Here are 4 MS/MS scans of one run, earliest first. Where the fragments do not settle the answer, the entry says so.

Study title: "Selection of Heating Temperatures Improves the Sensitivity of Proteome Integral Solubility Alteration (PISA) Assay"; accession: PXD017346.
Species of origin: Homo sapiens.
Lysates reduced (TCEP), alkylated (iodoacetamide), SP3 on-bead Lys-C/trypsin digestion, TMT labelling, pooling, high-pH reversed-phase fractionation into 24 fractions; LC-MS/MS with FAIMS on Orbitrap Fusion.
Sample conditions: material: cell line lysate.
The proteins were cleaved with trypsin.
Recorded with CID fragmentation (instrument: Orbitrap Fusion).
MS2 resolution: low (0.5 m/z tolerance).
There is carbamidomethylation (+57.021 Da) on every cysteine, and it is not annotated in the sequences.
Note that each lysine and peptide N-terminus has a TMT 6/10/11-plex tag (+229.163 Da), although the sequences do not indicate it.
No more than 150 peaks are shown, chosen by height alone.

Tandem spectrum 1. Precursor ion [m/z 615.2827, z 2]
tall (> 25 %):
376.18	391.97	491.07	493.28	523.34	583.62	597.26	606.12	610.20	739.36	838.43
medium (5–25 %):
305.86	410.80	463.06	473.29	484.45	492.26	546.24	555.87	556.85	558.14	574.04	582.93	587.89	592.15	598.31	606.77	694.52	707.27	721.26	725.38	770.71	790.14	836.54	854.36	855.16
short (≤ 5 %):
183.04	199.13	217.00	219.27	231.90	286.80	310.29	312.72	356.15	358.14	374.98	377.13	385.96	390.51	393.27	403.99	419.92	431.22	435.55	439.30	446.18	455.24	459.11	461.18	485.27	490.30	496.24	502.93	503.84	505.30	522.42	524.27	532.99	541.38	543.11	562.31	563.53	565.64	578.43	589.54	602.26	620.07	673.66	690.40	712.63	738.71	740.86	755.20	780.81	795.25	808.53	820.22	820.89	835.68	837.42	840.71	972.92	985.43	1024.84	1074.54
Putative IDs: not identified

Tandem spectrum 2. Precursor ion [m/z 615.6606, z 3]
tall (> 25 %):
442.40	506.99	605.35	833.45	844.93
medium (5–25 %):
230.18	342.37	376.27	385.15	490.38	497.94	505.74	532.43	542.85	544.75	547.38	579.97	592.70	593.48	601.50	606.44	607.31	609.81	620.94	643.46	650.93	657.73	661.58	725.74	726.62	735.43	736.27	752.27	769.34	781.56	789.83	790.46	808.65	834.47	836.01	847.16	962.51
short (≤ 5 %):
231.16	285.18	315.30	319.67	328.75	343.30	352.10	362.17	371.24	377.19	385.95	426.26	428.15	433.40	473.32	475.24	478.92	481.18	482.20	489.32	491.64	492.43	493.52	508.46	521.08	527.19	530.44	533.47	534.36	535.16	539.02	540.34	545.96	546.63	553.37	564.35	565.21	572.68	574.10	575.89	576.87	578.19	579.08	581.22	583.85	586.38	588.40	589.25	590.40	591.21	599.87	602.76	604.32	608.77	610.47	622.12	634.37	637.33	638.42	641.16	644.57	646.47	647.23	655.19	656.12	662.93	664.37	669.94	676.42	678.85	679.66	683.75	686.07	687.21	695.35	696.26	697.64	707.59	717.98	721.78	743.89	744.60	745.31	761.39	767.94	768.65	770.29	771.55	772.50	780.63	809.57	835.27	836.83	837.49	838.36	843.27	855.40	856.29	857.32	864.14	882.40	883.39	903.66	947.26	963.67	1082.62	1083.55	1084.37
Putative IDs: none found

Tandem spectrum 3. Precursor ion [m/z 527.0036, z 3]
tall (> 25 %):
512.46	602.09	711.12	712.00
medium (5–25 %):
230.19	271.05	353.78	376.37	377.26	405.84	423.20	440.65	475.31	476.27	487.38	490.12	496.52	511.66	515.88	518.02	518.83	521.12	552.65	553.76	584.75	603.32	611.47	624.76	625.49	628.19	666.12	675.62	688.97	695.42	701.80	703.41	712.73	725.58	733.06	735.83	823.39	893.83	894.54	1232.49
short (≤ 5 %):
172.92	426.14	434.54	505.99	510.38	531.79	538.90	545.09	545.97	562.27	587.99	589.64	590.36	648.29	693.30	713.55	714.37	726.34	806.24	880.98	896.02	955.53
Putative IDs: no peptide assigned

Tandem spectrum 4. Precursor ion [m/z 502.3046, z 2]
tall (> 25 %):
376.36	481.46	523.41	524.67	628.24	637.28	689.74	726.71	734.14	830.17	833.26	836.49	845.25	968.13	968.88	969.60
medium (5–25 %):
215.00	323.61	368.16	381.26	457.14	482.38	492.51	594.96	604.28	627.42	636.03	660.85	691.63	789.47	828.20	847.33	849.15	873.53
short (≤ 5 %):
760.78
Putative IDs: no confident match